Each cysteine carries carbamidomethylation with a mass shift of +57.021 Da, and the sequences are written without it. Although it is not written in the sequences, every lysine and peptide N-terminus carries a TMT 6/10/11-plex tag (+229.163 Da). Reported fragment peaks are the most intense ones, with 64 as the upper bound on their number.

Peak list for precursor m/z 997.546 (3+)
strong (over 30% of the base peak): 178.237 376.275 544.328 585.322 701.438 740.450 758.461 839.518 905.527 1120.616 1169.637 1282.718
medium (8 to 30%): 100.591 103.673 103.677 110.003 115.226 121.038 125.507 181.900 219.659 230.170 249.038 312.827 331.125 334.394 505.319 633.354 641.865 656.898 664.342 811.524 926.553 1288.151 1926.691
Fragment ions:
m/z 758.461: y5
m/z 740.450: b5
m/z 839.518: b6
m/z 701.438: y4
m/z 544.328: b3
m/z 905.527: y6
m/z 376.275: y1
m/z 1120.616: y8
m/z 1282.718: b10
m/z 1169.637: b9
m/z 230.170: intact tag
m/z 505.319: y2
m/z 926.553: b7
m/z 331.125: SNE internal
m/z 811.524: a6
Candidates: {"NLSPVVSNELLEQAFSQFGPVEK": "99%"}
Bond coverage: 12 of 22
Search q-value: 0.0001
Source protein: Paraspeckle component 1 (PSPC1, A0ABI7ZLU1)
Protein's organism: Felis catus
Neutral mass: 2989.616 Da

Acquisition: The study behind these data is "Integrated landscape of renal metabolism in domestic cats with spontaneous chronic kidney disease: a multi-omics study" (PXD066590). Sample: Felis catus. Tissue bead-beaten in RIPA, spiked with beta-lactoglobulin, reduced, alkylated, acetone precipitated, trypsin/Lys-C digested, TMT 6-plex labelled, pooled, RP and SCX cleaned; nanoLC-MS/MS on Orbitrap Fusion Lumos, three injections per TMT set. Sample conditions: material: kidney medulla. The digestion used trypsin. Data acquired on Orbitrap Fusion Lumos.